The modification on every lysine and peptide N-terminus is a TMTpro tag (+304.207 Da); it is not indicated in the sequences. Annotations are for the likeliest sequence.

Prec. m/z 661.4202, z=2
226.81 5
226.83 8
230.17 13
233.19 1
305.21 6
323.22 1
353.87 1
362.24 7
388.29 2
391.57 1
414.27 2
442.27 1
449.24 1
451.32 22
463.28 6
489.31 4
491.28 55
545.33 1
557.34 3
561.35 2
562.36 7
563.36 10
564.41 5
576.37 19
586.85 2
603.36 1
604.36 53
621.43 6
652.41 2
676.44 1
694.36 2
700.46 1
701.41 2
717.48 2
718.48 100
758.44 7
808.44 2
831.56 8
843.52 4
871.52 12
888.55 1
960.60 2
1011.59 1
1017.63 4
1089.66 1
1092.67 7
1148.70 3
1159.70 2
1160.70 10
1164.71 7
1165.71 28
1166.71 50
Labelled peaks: 451.32 y(1) +K | 564.41 y(2) +L | 621.43 y(3) +G | 718.48 y(4) +P | 831.56 y(5) +I | 960.60 y(6) +E | 362.24 b(1) +G | 491.28 b(2) +E | 604.36 b(3) +I | 701.41 b(4) +P | 758.44 b(5) +G | 871.52 b(6) +L | 700.46 y(4)-H2O | 463.28 a(2) | 576.37 a(3) | 843.52 a(6) | 652.41 precursor-H2O^2+ | 305.21 whole tag
Candidates:
1) GEIPGLK - very high, 99%
Share of listed intensity explained: 63%
Precursor neutral mass: 1320.826 Da
Residues whose order the peaks leave open: none

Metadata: Enzymatic digestion was performed using trypsin. The instrument in this experiment was Orbitrap Fusion Lumos.